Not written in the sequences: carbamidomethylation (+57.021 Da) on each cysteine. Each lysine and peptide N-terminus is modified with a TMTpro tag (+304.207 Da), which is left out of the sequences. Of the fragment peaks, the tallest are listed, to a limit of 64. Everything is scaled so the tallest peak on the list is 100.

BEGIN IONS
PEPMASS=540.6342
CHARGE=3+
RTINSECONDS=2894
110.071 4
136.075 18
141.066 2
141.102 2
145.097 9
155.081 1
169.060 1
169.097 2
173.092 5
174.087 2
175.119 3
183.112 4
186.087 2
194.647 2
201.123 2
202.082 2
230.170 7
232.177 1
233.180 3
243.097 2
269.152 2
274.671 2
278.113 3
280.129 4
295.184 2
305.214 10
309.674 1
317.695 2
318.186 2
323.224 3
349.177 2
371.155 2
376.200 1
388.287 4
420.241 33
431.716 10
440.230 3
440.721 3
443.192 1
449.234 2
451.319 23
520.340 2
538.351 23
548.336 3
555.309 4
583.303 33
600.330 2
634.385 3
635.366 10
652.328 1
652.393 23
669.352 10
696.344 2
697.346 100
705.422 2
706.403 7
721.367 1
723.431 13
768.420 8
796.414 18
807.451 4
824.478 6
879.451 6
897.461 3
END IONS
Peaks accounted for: [(136.075, "imm(Y)"), (145.097, "internal-TA-CO"), (155.081, "internal-TA-H2O"), (173.092, "internal-TA"), (174.087, "internal-NS-CO"), (183.112, "internal-VT-H2O"), (186.087, "internal-AN"), (201.123, "internal-VT"), (202.082, "internal-NS"), (278.113, "internal-YN"), (305.214, "tag ion"), (317.695, "y3-H2O++"), (318.186, "y3-NH3++"), (420.241, "b1"), (451.319, "y1"), (520.340, "y2-H2O"), (538.351, "y2"), (555.309, "a2"), (583.303, "b2"), (634.385, "y3-H2O"), (635.366, "y3-NH3"), (652.393, "y3"), (669.352, "a3"), (697.346, "b3"), (705.422, "y4-H2O"), (706.403, "y4-NH3"), (723.431, "y4"), (768.420, "a4"), (796.414, "b4"), (807.451, "y5-NH3"), (824.478, "y5"), (879.451, "b5-H2O"), (897.461, "b5")]
Candidate: DYNVTANSK [almost certain]
Chemical formula: C58[13C]14H116N14[15N]4O23
Calculated mass: 1618.8812 Da
Explained intensity: 83%
Cleavages seen: 8 of 8
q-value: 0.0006
Observed mass: 1618.881 Da
Residues whose order the peaks leave open: none

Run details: This sample is of Homo sapiens origin. Proteins were proteolysed with trypsin. Fragmentation: HCD; instrument: Orbitrap Exploris 480.